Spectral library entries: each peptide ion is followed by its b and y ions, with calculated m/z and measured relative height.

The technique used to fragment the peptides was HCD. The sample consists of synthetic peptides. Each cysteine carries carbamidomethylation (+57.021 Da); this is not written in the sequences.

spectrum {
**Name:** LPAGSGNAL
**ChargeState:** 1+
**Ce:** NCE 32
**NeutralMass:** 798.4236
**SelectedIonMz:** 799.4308
|peak_mz|RelativeIntensity|Annotation|
|-----|-----|-----|
|203.1390|30|y2|
|211.1441|270|b2|
|282.1812|100|b3|
|317.1819|30|y3|
|339.2027|150|b4|
|374.2034|20|y4|
|426.2347|160|b5|
|461.2354|40|y5|
|483.2562|100|b6|
|518.2569|170|y6|
|589.2940|70|y7|
|597.2991|330|b7|
|668.3362|509|b8|
|686.3468|999|y8|
}

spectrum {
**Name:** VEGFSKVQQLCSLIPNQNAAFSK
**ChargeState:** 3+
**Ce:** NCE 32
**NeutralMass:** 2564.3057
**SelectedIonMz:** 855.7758
|peak_mz|RelativeIntensity|Annotation|
|-----|-----|-----|
|147.1128|20|y1|
|229.1183|160|b2|
|234.1448|50|y2|
|286.1397|50|b3|
|381.2133|40|y3|
|433.2082|20|b4|
|452.2504|60|y4|
|488.7460|220|y9^2|
|502.2640|70|b9^2|
|523.2875|50|y5|
|545.2880|40|y10^2|
|558.8060|80|b10^2|
|637.3304|60|y6|
|638.8214|20|b11^2|
|648.3351|50|b6|
|682.3373|30|b12^2|
|747.4036|70|b7|
|765.3890|40|y7|
|875.4622|50|b8|
|879.4319|70|y8|
|976.4847|999|y9|
|1003.5208|60|b9|
|1089.5687|120|y10|
|1116.6047|70|b10|
|1202.6528|20|y11|
|1276.6354|10|b11|
|1289.6848|30|y12|
|1363.6675|20|b12|
|1449.7155|30|y13|
|1476.7516|30|b13|
|1589.8356|20|b14|
}

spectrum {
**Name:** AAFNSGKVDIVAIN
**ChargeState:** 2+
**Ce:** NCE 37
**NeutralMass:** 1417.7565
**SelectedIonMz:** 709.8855
|peak_mz|RelativeIntensity|Annotation|
|-----|-----|-----|
|133.0608|999|y1|
|143.0815|140|b2|
|246.1448|450|y2|
|290.1499|120|b3|
|317.1819|40|y3|
|404.1928|80|b4|
|416.2504|10|y4|
|445.7220|150|b9^2|
|491.2249|100|b5|
|502.2640|30|b10^2|
|548.2463|60|b6|
|676.3413|130|b7|
|775.4097|240|b8|
|890.4366|829|b9|
|1003.5208|659|b10|
|1102.5891|120|b11|
|1129.6212|20|y11|
|1173.6262|120|b12|
}

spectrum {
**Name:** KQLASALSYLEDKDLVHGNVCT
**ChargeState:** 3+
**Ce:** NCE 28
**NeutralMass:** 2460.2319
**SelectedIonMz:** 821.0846
|peak_mz|RelativeIntensity|Annotation|
|-----|-----|-----|
|120.0655|272|y1|
|257.1608|91|b2|
|280.0962|999|y2|
|370.2449|272|b3|
|379.1646|182|y3|
|441.2820|91|b4|
|550.2290|91|y5|
|571.7848|182|y10^2|
|599.3511|182|b6|
|629.2982|91|y11^2|
|687.2879|726|y6|
|712.4352|363|b7|
|781.9067|272|b14^2|
|838.4487|272|b15^2|
|887.9829|272|b16^2|
|931.9513|182|y16^2|
|956.5124|636|b17^2|
|962.5306|272|b9|
|967.4698|272|y17^2|
|1010.9858|363|y18^2|
|1014.4673|182|y9|
|1042.0446|182|b19^2|
|1046.5044|363|y19^2|
|1075.6146|182|b10|
|1091.5787|454|b20^2|
|1103.0464|636|y20^2|
|1167.0757|363|y21^2|
|1386.6318|91|y12|
}

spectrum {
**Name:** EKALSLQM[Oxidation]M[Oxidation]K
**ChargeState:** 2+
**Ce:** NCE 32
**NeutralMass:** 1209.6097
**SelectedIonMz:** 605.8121
|peak_mz|RelativeIntensity|Annotation|
|-----|-----|-----|
|147.1128|109|y1|
|258.1448|456|b2|
|294.1482|261|y2|
|329.1819|977|b3|
|441.1836|348|y3|
|441.7248|22|y7^2|
|442.2660|261|b4|
|529.2980|65|b5|
|541.2908|304|y9^2|
|569.2422|282|y4|
|642.3821|87|b6|
|682.3262|326|y5|
|769.3583|999|y6|
|882.4423|500|y7|
|953.4794|739|y8|
}

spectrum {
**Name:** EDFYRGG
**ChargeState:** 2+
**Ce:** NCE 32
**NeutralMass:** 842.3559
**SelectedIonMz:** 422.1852
|peak_mz|RelativeIntensity|Annotation|
|-----|-----|-----|
|133.0608|50|y2|
|245.0768|50|b2|
|289.1619|460|y3|
|300.1505|40|y5^2|
|452.2252|999|y4|
|599.2936|569|y5|
|714.3206|170|y6|
}

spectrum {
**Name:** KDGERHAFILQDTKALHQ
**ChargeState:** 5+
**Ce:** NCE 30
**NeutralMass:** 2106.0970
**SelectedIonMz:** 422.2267
|peak_mz|RelativeIntensity|Annotation|
|-----|-----|-----|
|147.0764|509|y1|
|241.7893|20|b6^3|
|244.1292|40|b2|
|265.4683|10|b7^3|
|284.1353|539|y2|
|293.6508|10|b5^2|
|298.6794|90|y5^2|
|314.4911|10|b8^3|
|349.2032|340|y6^2|
|362.1803|250|b6^2|
|397.2194|130|y3|
|397.6988|659|b7^2|
|406.7167|110|y7^2|
|468.2565|420|y4|
|470.7460|160|y8^2|
|471.2330|999|b8^2|
|527.2880|290|y9^2|
|527.7751|559|b9^2|
|570.9689|20|b15^3|
|583.8300|50|y10^2|
|584.3171|160|b10^2|
|586.2944|20|b5|
|596.3515|90|y5|
|648.3464|30|b11^2|
|657.3643|50|y11^2|
|697.3992|80|y6|
|705.8599|30|b12^2|
|723.3533|20|b6|
|756.3837|10|b13^2|
|812.4261|180|y7|
|940.4847|30|y8|
|941.4588|40|b8|
|1054.5428|20|b9|
}

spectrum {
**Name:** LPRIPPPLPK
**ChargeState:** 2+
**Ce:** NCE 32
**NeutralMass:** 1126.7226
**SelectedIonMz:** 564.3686
|peak_mz|RelativeIntensity|Annotation|
|-----|-----|-----|
|147.1128|130|y1|
|211.1441|10|b2|
|244.1656|999|y2|
|289.1947|180|b5^2|
|337.7210|210|b6^2|
|367.2452|30|b3|
|386.2474|110|b7^2|
|442.7895|30|b8^2|
|454.3024|10|y4|
|459.3002|20|y8^2|
|480.3293|70|b4|
|507.8266|40|y9^2|
|551.3552|30|y5|
|577.3820|30|b5|
|648.4079|30|y6|
|674.4348|10|b6|
|771.4875|30|b7|
|884.5717|839|b8|
}

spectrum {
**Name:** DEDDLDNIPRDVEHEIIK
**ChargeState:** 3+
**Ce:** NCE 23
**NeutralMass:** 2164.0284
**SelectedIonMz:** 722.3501
|peak_mz|RelativeIntensity|Annotation|
|-----|-----|-----|
|147.1128|20|y1|
|245.0768|350|b2|
|360.1038|100|b3|
|475.1307|110|b4|
|588.2148|50|b5|
|618.3408|320|y10^2|
|674.8828|60|y11^2|
|703.2417|20|b6|
|731.9042|130|y12^2|
|768.4250|20|y6|
|789.4177|380|y13^2|
|845.9598|240|y14^2|
|903.4733|270|y15^2|
|930.3687|60|b8|
|953.4267|20|b16^2|
|960.9867|999|y16^2|
|1009.9687|20|b17^2|
}